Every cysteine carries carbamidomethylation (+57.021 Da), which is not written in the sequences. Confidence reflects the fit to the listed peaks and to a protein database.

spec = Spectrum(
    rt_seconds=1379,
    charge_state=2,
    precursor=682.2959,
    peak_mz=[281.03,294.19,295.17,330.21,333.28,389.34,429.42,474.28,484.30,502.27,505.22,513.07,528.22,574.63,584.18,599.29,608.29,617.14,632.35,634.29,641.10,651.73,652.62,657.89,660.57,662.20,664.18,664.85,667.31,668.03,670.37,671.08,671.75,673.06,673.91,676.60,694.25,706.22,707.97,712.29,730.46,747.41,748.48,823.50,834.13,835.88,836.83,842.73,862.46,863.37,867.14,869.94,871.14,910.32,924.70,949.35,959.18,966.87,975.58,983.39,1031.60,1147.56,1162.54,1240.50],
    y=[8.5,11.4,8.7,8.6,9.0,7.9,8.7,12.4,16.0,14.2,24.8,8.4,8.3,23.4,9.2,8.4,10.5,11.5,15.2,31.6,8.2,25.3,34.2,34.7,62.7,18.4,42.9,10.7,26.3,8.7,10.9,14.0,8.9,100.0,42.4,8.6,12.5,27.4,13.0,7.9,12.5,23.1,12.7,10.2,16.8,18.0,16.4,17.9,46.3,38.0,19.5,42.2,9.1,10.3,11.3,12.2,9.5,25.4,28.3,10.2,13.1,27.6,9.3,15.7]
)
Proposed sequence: TDGDIDLEGDADK [secure]
Modifications: none; Elemental formula: C54H86N14O27; Calculated monoisotopic mass: 1362.5787 Da; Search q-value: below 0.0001; Measured neutral mass: 1362.577 Da
Fragment matches: 333.28 y3, 505.22 y5, 634.29 y6, 747.41 y7, 862.46 y8, 975.58 y9, 1147.56 y11, 389.34 b4, 502.27 b5, 730.46 b7, 1031.60 b10, 484.30 b5-18, 599.29 b6-18, 712.29 b7-18, 474.28 a5, 673.06 prec-18^2+, 748.48 y7 isotope

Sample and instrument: Source organism: Eubacterium limosum. Enzymatic digestion was performed using trypsin. MS/MS acquired on Orbitrap Fusion. Fragment tolerance: 0.5 m/z.